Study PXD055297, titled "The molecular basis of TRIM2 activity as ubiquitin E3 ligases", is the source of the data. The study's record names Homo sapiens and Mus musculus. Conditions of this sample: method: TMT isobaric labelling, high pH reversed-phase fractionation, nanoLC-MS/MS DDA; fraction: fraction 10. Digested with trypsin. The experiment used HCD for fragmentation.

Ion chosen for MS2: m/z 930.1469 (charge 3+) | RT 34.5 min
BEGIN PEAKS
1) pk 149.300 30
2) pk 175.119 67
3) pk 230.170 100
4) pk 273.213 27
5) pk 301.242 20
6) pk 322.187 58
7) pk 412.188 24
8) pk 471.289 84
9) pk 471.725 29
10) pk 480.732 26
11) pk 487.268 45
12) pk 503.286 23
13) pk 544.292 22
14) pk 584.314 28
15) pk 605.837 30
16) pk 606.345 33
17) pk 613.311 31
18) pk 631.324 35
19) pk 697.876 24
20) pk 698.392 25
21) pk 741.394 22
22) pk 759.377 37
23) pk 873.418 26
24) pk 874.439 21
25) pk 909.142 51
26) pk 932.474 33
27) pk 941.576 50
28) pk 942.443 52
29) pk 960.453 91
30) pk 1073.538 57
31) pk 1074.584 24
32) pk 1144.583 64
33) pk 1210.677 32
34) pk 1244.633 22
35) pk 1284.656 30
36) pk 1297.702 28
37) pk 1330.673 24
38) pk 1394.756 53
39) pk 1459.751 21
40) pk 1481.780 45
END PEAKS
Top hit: (tmt)-AGEGSQGGSLAVSPSPGDK(tmt)PM(ox)TQR [0.99]
Modifications: a TMT 6/10/11-plex tag on the N-terminus, a TMT 6/10/11-plex tag on K19 and oxidation on M21
Chemical formula: C110[13C]8H196N32[15N]2O41S
Monoisotopic mass: 2787.4227 Da
Intensity explained: 62%
Backbone bonds with an ion: 12 of 23
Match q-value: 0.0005
Protein's organism: Mus musculus
Observed mass: 2787.419 Da
Order not fixed by the main ion series: G2-E3, V12-S13, P14-D18, K19-Q23
Labelled peaks: y1 175.119 | y6^2+ 503.286 | y23^2+ 1244.633 | b3 487.268 | b4 544.292 | b5 631.324 | b6 759.377 | b8 873.418 | b9 960.453 | b10 1073.538 | b11 1144.583 | b13 1330.673 | y5-CH4SO 584.314 | y6-CH4SO^2+ 471.289 | y10-CH4SO 1297.702 | y11-CH4SO 1394.756 | y12-CH4SO 1481.780 | b5-H2O 613.311 | b9-H2O 942.443 | a1 273.213 | intact tag 230.170